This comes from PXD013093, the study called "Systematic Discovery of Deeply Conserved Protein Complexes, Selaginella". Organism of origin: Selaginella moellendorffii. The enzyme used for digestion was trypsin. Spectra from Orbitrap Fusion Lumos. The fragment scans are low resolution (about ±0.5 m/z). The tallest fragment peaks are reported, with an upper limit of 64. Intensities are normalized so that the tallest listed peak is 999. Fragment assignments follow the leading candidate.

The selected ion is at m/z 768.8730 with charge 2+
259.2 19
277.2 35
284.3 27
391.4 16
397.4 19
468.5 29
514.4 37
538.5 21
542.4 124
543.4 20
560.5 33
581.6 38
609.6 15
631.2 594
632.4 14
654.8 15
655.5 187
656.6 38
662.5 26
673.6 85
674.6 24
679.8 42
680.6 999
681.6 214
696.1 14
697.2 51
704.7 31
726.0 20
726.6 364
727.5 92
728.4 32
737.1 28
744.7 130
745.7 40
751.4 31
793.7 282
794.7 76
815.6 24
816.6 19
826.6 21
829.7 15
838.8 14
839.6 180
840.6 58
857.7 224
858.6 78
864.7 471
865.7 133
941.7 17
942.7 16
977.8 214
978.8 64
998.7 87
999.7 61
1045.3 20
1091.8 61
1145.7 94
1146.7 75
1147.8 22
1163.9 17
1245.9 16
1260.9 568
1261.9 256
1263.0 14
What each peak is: 680.6 -> y6, 793.7 -> y7, 864.7 -> y8, 977.8 -> y9, 1260.9 -> y11, 631.2 -> y11²⁺, 704.7 -> y12²⁺, 277.2 -> b2, 560.5 -> b4, 673.6 -> b5, 744.7 -> b6, 857.7 -> b7, 662.5 -> y6-H2O, 1145.7 -> y10-H2O, 542.4 -> b4-H2O, 655.5 -> b5-H2O, 726.6 -> b6-H2O, 839.6 -> b7-H2O, 674.6 -> b5 iso1, 681.6 -> y6 iso1, 727.5 -> b6-H2O iso1, 745.7 -> b6 iso1, 794.7 -> y7 iso1, 858.6 -> b7 iso1, 865.7 -> y8 iso1, 978.8 -> y9 iso1, 1261.9 -> y11 iso1
Ranked matches:
- EM(ox)PWLAIPFSDSK: secure, 99%
Modified residues: oxidation on M2
Molecular formula: C71H105N15O21S
Intensity explained: 84%
Backbone bonds with an ion: 6 of 12
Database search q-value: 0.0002
Observed mass: 1535.731 Da
Order taken from the database: P3-W4, P8-K13